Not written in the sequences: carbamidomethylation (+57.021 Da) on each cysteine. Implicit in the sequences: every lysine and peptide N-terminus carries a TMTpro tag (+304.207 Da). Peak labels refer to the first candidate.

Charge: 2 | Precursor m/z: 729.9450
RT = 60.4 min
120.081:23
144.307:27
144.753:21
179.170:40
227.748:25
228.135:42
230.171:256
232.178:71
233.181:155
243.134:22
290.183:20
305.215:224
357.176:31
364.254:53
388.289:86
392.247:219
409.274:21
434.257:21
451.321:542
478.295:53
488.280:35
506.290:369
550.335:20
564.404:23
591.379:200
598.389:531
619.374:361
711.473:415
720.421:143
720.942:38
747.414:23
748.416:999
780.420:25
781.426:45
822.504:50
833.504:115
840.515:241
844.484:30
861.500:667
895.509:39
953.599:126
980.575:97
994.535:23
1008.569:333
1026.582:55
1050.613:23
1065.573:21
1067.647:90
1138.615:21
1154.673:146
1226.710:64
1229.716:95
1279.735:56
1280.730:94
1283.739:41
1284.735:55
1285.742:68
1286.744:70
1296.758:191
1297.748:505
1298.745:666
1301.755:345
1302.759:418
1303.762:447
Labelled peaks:
- y1, 451.321
- y2, 598.389
- y3, 711.473
- y4, 840.515
- y5, 953.599
- y6, 1067.647
- b1, 392.247
- b2, 506.290
- b3, 619.374
- b4, 748.416
- b5, 861.500
- b6, 1008.569
- y4-H2O, 822.504
- y6-NH3, 1050.613
- b2-H2O, 488.280
- a1, 364.254
- a2, 478.295
- a3, 591.379
- a4, 720.421
- a5, 833.504
- a6, 980.575
- prec-H2O^2, 720.942
- NL internal, 228.135
- LE internal, 243.134
- NLE internal, 357.176
- imm F, 120.081
- whole tag, 305.215
Hits:
* SNLELFK - confident, 99%
Elemental formula: C55[13C]14H113N11[15N]4O18
Monoisotopic mass: 1457.8739 Da
Precursor mass error: +1.1 ppm
Explained intensity: 58%
Bonds covered: 6 of 6
Observed mass: 1457.875 Da

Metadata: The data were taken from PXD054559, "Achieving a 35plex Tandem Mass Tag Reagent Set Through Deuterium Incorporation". Source species: Homo sapiens. Recorded for this sample: material: cells. Enzyme: trypsin. Tandem mass spectra were obtained by HCD.